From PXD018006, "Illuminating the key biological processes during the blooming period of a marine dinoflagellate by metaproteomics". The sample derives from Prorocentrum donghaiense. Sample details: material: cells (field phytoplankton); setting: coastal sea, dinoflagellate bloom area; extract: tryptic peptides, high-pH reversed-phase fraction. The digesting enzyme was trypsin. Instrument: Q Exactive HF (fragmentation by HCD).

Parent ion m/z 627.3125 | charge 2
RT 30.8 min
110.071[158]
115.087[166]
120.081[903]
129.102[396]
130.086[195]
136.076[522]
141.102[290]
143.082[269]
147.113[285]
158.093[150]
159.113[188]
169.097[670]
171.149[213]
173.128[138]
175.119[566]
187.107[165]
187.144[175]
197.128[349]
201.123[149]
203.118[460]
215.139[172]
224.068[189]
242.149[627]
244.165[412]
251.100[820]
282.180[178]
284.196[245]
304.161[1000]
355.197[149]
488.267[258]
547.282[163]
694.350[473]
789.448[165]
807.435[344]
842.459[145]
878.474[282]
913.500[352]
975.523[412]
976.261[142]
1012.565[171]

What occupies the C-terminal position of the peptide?
Arginine, symbol R.

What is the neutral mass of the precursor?
The m/z less the proton mass (1.00728), all multiplied by 2, is 1252.610 Da.

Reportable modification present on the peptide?
The answer is no.

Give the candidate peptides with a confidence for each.
DYPAIFKDER - 99%

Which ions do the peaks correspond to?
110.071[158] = unassigned
115.087[166] = unassigned
120.081[903] = F immonium
129.102[396] = unassigned
130.086[195] = unassigned
136.076[522] = Y immonium
141.102[290] = int(PA-CO)
143.082[269] = unassigned
147.113[285] = unassigned
158.093[150] = y1-NH3
159.113[188] = unassigned
169.097[670] = int(PA)
171.149[213] = unassigned
173.128[138] = unassigned
175.119[566] = y1
187.107[165] = unassigned
187.144[175] = unassigned
197.128[349] = unassigned
201.123[149] = unassigned
203.118[460] = unassigned
215.139[172] = unassigned
224.068[189] = unassigned
242.149[627] = unassigned
244.165[412] = unassigned
251.100[820] = a2
282.180[178] = int(PAI)
284.196[245] = unassigned
304.161[1000] = y2
355.197[149] = unassigned
488.267[258] = y8(2+)
547.282[163] = y4
694.350[473] = y5
789.448[165] = unassigned
807.435[344] = y6
842.459[145] = unassigned
878.474[282] = y7
913.500[352] = unassigned
975.523[412] = y8
976.261[142] = unassigned
1012.565[171] = unassigned

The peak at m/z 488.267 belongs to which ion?
The peak at m/z 488.267 is y8(2+): the last 8 residues (PAIFKDER), charge 2+.

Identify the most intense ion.
m/z 304.161 is assigned as y2, that is, the last 2 residues (ER), charge 1+.

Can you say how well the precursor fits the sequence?
Calculation gives m/z 627.3117, hence an error of +1.3 ppm.